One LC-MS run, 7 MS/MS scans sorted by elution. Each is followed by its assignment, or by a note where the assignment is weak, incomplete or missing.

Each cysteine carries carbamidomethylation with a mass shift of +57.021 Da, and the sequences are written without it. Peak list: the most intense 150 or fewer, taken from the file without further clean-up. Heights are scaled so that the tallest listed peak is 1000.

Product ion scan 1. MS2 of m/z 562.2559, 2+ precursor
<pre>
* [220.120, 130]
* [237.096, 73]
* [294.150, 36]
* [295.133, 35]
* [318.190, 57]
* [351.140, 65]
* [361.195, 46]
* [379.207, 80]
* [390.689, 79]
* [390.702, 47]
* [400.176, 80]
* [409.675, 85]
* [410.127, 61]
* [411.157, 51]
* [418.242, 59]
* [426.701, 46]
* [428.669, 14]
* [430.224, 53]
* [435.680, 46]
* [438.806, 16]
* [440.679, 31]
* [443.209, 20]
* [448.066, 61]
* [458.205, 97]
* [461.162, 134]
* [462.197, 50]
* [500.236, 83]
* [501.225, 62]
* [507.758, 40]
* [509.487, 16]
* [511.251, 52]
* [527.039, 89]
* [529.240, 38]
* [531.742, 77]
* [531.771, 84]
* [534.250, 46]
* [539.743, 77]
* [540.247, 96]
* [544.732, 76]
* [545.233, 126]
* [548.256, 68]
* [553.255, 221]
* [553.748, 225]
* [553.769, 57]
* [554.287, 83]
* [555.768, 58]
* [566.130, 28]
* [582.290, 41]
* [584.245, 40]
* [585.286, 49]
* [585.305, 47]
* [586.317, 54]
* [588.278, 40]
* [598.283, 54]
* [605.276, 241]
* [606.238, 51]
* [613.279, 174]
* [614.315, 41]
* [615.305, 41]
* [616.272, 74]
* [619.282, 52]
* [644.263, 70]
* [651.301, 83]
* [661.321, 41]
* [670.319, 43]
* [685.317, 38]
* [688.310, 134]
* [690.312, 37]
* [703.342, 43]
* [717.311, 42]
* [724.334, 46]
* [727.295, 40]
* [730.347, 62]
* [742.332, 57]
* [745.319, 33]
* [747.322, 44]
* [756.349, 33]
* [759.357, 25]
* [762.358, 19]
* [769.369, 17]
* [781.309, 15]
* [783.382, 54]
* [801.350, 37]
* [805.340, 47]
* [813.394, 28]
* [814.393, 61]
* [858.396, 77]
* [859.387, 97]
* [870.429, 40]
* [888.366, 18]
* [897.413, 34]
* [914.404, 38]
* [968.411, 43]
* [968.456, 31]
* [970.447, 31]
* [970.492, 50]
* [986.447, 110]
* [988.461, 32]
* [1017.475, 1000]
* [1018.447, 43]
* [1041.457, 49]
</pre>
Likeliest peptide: HQITDTTNGH
Probability correct: 65%
Other contenders: other (prob. 35%)
Fragment ions:
* 361.195 = b3-H2O
* 379.207 = b3
* 411.157 = y4-NH3
* 529.240 = y5
* 553.255 = precursor-H2O++
* 553.748 = precursor-NH3++
* 644.263 = y6
* 727.295 = y7-H2O
* 745.319 = y7
* 858.396 = y8
* 968.456 = b9
* 986.447 = y9

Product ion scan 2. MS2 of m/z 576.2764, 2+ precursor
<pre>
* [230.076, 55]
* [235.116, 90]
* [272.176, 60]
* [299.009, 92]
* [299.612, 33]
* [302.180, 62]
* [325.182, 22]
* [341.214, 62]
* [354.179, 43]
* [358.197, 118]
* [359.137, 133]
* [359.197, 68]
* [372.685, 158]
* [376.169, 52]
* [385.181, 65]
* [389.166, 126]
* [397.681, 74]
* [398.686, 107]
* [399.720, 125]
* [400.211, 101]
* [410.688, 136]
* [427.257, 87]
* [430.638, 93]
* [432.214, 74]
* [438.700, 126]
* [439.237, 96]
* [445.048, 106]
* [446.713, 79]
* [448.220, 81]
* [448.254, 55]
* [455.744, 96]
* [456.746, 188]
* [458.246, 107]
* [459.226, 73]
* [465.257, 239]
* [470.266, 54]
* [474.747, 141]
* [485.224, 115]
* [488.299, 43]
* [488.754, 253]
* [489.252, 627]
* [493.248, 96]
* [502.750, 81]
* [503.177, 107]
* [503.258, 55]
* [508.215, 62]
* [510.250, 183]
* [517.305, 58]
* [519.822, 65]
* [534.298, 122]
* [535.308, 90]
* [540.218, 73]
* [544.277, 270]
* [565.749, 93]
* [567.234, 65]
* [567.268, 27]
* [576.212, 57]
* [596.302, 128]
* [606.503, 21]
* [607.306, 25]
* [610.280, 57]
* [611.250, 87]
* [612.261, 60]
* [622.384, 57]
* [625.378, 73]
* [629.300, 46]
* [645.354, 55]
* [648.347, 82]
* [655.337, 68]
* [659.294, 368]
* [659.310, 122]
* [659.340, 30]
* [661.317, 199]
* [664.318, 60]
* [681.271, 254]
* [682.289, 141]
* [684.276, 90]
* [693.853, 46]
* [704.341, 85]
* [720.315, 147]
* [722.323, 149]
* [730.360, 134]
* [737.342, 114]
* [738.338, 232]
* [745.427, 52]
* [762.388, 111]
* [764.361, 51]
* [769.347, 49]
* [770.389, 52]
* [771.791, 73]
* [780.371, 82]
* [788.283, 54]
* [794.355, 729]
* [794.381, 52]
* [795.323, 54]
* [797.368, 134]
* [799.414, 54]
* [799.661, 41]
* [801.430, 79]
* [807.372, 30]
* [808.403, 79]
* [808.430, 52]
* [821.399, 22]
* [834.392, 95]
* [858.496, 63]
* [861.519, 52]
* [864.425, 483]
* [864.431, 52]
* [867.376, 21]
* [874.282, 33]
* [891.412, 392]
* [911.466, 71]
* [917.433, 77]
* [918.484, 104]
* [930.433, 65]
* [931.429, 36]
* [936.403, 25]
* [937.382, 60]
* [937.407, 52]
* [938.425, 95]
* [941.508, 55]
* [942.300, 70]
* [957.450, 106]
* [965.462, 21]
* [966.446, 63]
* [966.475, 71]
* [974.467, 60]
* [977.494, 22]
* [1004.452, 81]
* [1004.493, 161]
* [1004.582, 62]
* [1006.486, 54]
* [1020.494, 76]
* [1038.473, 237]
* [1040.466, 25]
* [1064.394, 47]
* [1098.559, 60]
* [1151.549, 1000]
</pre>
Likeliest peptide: LGANHPM[Oxidation]GPLE
Probability correct: 99%
Protein match: 3-hydroxybutyryl-CoA dehydrogenase (CCNA_00752, A0A0H3C7Q1)
Fragment ions:
* 358.197 = y3
* 389.166 = b8-NH3++
* 397.681 = b8++
* 398.686 = y7++
* 465.257 = a5
* 493.248 = b5
* 502.750 = b10++
* 544.277 = precursor-CH4SO++
* 567.268 = precursor-H2O++
* 659.310 = y6
* 720.315 = b7-NH3
* 730.360 = b8-CH4SO
* 737.342 = b7
* 794.355 = b8
* 891.412 = b9
* 974.467 = y10-CH4SO
* 1004.493 = b10
* 1038.473 = y10
* 1151.549 = precursor

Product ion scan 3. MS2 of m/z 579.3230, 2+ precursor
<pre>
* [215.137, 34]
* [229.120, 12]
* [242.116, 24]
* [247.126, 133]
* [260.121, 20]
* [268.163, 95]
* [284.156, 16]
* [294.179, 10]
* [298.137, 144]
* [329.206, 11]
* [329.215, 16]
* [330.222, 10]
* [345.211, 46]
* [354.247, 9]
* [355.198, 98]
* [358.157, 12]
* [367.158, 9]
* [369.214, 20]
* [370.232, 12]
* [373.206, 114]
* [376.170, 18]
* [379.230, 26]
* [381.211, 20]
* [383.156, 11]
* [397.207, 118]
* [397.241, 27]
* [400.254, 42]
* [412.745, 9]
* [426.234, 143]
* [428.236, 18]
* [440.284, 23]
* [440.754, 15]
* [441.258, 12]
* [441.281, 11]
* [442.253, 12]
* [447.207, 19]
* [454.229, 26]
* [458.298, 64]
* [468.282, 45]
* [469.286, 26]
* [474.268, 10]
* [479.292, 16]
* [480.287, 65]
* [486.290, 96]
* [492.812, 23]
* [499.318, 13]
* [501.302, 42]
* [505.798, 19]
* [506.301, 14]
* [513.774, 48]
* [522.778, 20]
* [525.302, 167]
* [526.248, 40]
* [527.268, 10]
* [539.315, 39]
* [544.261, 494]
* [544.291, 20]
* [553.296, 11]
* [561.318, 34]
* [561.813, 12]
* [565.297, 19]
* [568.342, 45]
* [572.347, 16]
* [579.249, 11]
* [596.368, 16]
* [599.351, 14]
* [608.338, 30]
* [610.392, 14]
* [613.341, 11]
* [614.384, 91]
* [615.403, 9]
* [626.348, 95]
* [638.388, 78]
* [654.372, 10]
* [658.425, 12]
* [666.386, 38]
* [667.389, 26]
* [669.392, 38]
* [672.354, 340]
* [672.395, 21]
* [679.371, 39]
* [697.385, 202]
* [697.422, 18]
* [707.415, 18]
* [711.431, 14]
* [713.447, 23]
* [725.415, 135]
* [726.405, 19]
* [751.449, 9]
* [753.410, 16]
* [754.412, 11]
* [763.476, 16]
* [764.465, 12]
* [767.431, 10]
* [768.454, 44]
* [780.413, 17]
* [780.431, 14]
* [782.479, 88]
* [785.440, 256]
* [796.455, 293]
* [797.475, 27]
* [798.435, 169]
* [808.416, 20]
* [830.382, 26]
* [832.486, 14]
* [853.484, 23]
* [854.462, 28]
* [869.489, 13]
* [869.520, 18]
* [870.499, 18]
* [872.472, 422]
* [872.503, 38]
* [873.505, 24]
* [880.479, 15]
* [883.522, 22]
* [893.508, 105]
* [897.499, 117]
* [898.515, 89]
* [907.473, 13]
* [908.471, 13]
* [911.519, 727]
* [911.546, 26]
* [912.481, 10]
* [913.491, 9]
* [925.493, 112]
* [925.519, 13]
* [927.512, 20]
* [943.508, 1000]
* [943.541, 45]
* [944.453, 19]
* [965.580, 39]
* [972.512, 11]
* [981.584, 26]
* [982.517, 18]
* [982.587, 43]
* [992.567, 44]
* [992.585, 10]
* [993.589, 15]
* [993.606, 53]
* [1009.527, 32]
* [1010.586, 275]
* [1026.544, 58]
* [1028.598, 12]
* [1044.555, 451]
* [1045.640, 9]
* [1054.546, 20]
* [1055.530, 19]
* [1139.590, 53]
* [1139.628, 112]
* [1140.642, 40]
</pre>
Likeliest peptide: ITASLKPAEVE
Probability correct: 99%
Protein match: Large ribosomal subunit protein uL13 (rplM, A0A0H3C7X8)
Fragment ions:
* 215.137 = b2
* 229.120 = y2-H2O
* 247.126 = y2
* 268.163 = b3-H2O
* 298.137 = internal-PAE
* 329.215 = internal-SLK
* 345.211 = a4
* 355.198 = b4-H2O
* 358.157 = y3-H2O
* 373.206 = b4
* 376.170 = y3
* 397.207 = internal-PAEV
* 400.254 = internal-ASLK
* 426.234 = internal-KPAE
* 447.207 = y4
* 458.298 = a5
* 468.282 = b5-H2O
* 469.286 = b5-H2O 13C
* 486.290 = b5
* 505.798 = b10++
* 506.301 = b10++ 13C
* 513.774 = y10-H2O++
* 522.778 = y10++
* 526.248 = y5-H2O
* 544.261 = y5
* 596.368 = b6-H2O
* 614.384 = b6
* 672.354 = y6
* 711.431 = b7
* 764.465 = b8-H2O
* 767.431 = y7-H2O
* 782.479 = b8
* 785.440 = y7
* 854.462 = y8-H2O
* 872.472 = y8
* 883.522 = a9
* 893.508 = b9-H2O
* 911.519 = b9
* 925.493 = y9-H2O
* 943.508 = y9
* 982.587 = a10
* 992.567 = b10-H2O
* 1010.586 = b10
* 1026.544 = y10-H2O
* 1044.555 = y10

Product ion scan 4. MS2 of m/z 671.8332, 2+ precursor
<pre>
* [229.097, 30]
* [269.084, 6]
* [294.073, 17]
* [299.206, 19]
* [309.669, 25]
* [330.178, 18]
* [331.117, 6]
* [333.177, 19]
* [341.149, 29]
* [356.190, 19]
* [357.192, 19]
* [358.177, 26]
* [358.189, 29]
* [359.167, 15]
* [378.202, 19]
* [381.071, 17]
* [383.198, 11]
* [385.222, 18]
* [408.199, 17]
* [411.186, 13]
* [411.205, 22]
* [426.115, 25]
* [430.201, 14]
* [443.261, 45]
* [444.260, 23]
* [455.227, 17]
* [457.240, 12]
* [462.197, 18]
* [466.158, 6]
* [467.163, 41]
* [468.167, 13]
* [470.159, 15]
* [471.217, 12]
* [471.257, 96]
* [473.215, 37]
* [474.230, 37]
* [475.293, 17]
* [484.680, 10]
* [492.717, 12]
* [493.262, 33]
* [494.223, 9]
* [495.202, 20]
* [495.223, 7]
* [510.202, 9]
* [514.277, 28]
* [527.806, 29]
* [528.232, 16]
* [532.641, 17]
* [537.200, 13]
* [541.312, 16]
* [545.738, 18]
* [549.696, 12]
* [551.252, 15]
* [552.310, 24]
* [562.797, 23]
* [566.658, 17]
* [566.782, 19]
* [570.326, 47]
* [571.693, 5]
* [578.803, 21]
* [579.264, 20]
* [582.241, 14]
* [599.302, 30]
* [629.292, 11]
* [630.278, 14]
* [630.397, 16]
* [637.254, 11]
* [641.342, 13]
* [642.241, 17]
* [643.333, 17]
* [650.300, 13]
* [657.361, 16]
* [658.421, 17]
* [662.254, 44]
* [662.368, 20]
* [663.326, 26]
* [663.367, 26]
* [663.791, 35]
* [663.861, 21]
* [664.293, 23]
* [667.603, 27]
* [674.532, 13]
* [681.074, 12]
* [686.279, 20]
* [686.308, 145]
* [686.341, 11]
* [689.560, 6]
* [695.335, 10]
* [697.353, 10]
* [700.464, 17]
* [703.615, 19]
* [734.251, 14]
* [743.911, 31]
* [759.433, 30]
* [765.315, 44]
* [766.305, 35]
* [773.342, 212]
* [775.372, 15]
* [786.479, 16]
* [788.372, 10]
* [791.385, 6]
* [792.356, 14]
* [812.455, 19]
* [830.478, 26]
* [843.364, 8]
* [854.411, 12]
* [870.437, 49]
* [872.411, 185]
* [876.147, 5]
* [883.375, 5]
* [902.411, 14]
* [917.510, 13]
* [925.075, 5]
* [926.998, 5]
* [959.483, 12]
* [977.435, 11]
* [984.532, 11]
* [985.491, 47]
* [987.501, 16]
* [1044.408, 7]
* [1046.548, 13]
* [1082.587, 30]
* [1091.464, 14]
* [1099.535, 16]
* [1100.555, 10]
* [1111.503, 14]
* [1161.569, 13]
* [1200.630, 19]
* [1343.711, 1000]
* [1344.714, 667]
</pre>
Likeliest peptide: SGVNIVSGGTDSHL
Probability correct: 99%
Protein match: Serine hydroxymethyltransferase (glyA, Q9A8J6)
Fragment ions:
* 330.178 = a4
* 341.149 = b4-NH3
* 356.190 = y3
* 358.177 = b4
* 443.261 = a5
* 444.260 = a5 13C
* 471.217 = y4
* 471.257 = b5
* 552.310 = b6-H2O
* 570.326 = b6
* 629.292 = y6
* 657.361 = b7
* 663.326 = precursor-NH3++
* 686.308 = y7
* 697.353 = b8-NH3
* 773.342 = y8
* 854.411 = y9-H2O
* 872.411 = y9
* 985.491 = y10
* 1099.535 = y11

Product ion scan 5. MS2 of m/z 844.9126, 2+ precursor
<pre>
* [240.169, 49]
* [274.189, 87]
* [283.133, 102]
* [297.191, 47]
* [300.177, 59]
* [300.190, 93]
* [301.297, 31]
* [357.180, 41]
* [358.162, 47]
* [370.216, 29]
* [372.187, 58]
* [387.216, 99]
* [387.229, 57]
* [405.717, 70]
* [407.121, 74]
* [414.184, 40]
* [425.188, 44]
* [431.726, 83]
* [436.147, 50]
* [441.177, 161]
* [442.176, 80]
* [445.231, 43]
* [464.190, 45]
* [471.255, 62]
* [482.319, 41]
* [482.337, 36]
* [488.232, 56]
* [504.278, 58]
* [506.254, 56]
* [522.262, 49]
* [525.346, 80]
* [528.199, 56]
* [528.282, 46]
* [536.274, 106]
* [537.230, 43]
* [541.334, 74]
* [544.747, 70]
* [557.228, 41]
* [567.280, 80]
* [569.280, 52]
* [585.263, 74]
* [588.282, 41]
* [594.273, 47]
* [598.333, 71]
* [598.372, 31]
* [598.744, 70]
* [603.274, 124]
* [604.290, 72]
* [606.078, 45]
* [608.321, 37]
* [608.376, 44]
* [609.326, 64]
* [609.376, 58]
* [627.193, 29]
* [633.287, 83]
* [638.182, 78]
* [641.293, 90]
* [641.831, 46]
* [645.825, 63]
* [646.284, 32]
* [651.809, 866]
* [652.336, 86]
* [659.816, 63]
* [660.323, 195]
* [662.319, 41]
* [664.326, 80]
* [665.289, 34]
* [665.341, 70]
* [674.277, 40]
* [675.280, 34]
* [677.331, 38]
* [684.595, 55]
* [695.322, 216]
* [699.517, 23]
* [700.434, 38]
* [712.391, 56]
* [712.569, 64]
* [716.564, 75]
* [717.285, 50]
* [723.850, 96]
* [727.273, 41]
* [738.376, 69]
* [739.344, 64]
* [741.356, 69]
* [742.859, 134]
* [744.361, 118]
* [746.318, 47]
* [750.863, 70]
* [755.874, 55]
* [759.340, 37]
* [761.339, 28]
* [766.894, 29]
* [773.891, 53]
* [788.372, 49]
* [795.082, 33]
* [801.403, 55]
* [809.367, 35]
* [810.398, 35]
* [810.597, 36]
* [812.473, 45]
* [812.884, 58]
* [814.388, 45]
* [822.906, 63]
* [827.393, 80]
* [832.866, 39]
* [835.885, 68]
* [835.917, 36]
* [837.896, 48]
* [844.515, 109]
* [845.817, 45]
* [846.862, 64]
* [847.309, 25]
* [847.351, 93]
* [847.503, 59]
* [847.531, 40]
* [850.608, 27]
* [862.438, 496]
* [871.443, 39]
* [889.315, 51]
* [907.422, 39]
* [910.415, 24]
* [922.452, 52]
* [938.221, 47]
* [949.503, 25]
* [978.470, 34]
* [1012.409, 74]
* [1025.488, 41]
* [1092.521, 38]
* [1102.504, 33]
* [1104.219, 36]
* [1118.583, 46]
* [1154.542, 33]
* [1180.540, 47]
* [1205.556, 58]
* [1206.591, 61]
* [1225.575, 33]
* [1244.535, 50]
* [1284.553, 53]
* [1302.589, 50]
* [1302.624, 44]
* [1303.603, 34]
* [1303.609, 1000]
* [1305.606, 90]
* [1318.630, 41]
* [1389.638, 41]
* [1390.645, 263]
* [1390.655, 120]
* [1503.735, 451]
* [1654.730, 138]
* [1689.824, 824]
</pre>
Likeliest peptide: SVLSPNNDPTGAFDVR
Probability correct: 75%
Other contenders: other (prob. 25%)
Fragment ions:
* 274.189 = y2
* 300.190 = b3
* 372.187 = y3-NH3
* 387.229 = b4
* 431.726 = y8++
* 441.177 = internal-PNND
* 442.176 = internal-PNND 13C
* 536.274 = y4
* 594.273 = y11-H2O++
* 603.274 = y11++
* 651.809 = y12++
* 695.322 = y13++
* 742.859 = y14-H2O++
* 801.403 = y15++
* 809.367 = b8-H2O
* 827.393 = b8
* 835.917 = precursor-H2O++
* 862.438 = y8
* 907.422 = b9-NH3
* 1025.488 = b10
* 1205.556 = y11
* 1302.624 = y12
* 1389.638 = y13

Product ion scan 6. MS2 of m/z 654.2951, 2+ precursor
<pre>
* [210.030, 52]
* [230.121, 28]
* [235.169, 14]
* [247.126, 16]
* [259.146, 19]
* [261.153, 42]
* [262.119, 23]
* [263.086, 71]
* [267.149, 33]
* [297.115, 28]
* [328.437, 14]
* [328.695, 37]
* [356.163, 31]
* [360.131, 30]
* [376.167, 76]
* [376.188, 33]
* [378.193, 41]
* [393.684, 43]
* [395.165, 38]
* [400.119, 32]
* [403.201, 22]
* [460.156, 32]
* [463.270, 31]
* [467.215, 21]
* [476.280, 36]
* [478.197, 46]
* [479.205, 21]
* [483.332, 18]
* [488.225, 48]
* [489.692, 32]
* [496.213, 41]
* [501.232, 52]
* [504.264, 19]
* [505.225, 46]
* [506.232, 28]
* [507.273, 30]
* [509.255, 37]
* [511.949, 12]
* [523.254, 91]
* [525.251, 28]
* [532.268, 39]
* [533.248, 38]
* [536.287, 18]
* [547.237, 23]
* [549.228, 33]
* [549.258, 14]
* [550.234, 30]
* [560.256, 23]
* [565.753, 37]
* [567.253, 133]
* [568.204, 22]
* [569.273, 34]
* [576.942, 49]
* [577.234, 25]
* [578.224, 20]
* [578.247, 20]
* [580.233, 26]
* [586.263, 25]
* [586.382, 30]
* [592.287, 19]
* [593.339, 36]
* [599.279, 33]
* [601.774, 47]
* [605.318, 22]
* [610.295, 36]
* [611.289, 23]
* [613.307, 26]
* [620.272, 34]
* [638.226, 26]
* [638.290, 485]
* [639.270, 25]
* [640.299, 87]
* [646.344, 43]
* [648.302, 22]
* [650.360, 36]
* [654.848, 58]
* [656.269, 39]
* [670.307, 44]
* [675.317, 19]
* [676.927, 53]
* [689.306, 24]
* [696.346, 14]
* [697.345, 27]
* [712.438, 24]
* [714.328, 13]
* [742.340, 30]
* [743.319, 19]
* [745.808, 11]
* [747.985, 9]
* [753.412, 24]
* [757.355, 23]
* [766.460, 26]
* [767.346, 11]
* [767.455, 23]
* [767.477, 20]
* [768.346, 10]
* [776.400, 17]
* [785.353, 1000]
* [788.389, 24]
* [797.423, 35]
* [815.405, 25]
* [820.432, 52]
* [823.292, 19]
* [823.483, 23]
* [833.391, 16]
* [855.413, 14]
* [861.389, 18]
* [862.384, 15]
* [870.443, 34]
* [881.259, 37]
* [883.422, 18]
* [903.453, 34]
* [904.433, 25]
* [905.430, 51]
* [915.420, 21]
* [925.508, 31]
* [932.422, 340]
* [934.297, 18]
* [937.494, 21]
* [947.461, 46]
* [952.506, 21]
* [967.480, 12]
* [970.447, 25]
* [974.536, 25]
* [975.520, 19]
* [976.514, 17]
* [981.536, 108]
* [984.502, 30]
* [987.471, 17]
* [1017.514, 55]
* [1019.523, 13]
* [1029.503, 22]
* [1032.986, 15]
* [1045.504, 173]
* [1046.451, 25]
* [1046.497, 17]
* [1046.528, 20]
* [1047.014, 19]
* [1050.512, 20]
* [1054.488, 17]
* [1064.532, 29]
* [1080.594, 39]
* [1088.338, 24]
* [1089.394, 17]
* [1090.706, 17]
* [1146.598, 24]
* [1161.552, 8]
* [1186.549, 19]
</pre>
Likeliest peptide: HAADTAAFFLDE
Probability correct: 99%
Protein match: Guanine deaminase (CCNA_02699, A0A0H3CCV3)
Fragment ions:
* 263.086 = y2
* 376.167 = y3
* 376.188 = internal-FLD
* 395.165 = b4
* 478.197 = b5-H2O
* 479.205 = b5-H2O 13C
* 496.213 = b5
* 505.225 = y4-H2O
* 506.232 = y4-H2O 13C
* 523.254 = b10++
* 567.253 = b6
* 610.295 = a7
* 620.272 = b7-H2O
* 638.290 = b7
* 670.307 = y5
* 757.355 = a8
* 767.346 = b8-H2O
* 768.346 = b8-H2O 13C
* 785.353 = b8
* 932.422 = b9
* 1017.514 = a10
* 1045.504 = b10

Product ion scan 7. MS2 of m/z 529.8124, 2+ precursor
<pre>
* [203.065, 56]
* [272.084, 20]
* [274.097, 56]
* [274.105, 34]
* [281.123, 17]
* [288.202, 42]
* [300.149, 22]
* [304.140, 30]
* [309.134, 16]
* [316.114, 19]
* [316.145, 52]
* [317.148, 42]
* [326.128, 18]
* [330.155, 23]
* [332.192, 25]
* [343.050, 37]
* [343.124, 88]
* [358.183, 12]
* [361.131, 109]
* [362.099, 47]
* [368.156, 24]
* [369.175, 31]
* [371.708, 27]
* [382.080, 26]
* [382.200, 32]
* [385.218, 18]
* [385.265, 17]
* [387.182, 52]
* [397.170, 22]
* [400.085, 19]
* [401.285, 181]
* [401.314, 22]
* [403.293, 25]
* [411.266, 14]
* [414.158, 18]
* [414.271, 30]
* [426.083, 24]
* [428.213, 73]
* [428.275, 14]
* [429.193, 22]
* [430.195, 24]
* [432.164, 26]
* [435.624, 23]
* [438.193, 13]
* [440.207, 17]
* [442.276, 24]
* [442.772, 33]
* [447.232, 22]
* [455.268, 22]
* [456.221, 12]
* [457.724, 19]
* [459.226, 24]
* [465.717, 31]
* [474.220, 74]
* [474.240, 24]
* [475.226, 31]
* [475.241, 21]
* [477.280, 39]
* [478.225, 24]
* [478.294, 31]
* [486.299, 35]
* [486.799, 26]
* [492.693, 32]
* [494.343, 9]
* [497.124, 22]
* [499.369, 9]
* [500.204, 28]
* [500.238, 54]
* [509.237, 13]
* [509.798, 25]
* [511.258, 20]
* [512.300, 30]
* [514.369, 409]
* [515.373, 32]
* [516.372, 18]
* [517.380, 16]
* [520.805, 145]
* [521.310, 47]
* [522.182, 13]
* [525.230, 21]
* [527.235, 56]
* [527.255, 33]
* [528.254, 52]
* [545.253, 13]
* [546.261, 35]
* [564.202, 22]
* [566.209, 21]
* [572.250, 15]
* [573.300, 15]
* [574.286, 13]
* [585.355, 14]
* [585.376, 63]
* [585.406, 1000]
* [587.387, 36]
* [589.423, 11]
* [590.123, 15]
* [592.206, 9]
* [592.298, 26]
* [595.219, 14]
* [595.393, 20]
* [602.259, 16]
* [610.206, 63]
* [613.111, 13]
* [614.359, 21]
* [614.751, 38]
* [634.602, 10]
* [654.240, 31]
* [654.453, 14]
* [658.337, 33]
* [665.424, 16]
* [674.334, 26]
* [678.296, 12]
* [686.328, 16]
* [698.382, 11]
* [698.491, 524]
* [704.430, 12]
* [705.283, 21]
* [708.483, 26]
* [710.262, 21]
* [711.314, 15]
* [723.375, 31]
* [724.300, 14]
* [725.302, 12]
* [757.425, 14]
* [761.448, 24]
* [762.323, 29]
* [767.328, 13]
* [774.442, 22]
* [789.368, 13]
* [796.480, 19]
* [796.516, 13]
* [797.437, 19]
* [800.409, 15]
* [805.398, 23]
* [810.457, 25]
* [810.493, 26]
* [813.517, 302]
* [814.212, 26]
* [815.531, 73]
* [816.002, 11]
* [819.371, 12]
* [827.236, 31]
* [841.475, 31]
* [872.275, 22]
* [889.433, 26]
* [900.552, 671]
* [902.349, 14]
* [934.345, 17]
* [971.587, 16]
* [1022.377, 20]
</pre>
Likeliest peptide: SASDLALLLR
Probability correct: 99%
Protein match: Protein translocase subunit SecD (secD, A0A0H3C9Q4)
Fragment ions:
* 203.065 = internal-SD
* 274.105 = internal-ASD
* 288.202 = y2
* 343.124 = b4-H2O
* 361.131 = b4
* 401.285 = y3
* 474.220 = b5
* 475.226 = b5 13C
* 486.299 = y9++
* 486.799 = y9++ 13C
* 514.369 = y4
* 515.373 = y4 13C
* 516.372 = y4 13C2
* 520.805 = precursor-H2O++
* 521.310 = precursor-H2O++ 13C
* 545.253 = b6
* 585.406 = y5
* 658.337 = b7
* 698.491 = y6
* 796.480 = y7-NH3
* 813.517 = y7
* 900.552 = y8
* 971.587 = y9

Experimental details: Taxonomy: Caulobacter vibrioides NA1000. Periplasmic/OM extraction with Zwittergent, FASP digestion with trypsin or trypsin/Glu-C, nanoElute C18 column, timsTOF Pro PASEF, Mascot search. Proteins were subjected to digestion with trypsin. The spectra were recorded on timsTOF Pro.